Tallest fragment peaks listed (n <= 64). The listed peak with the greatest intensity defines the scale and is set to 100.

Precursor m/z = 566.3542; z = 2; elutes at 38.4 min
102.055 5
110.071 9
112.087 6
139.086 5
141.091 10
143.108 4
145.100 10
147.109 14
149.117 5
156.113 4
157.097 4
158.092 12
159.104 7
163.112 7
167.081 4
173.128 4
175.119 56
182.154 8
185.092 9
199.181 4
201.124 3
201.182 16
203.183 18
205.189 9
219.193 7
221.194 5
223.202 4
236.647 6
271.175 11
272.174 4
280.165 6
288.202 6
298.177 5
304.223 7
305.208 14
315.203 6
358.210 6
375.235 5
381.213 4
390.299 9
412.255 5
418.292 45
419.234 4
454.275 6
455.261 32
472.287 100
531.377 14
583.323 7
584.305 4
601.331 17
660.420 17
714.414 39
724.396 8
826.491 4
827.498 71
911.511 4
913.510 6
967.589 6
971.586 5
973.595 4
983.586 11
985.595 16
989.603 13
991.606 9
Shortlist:
1. [+304.2054]-IIEPSLR, moderate
2. [+304.2054]-LLEPSLR, very low
Leucine and isoleucine cannot be told apart here.
Measured neutral mass: 1130.694 Da
Fragment assignments (best match):
| m/z | ion |
|---|---|
| 102.055 | imm(E) |
| 112.087 | imm(R-NH3) |
| 157.097 | internal-PS-CO |
| 158.092 | y1-NH3 |
| 167.081 | internal-PS-H2O |
| 173.128 | internal-SL-CO |
| 175.119 | y1 |
| 185.092 | internal-PS |
| 201.124 | internal-SL |
| 236.647 | y4^2+ |
| 271.175 | y2-NH3 |
| 280.165 | internal-PSL-H2O |
| 288.202 | y2 |
| 298.177 | internal-PSL |
| 358.210 | y3-NH3 |
| 375.235 | y3 |
| 390.299 | a1 |
| 418.292 | b1 |
| 454.275 | y4-H2O |
| 455.261 | y4-NH3 |
| 472.287 | y4 |
| 531.377 | b2 |
| 583.323 | y5-H2O |
| 584.305 | y5-NH3 |
| 601.331 | y5 |
| 660.420 | b3 |
| 714.414 | y6 |
| 826.491 | b5-H2O |

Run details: The specimen is from Capra hircus. Recorded for this sample: strain: Anhui white goat; material: ovary; itraq mix: prepubertal and pubertal ovaries. The proteins underwent trypsin digestion. The instrument in this experiment was Q Exactive HF.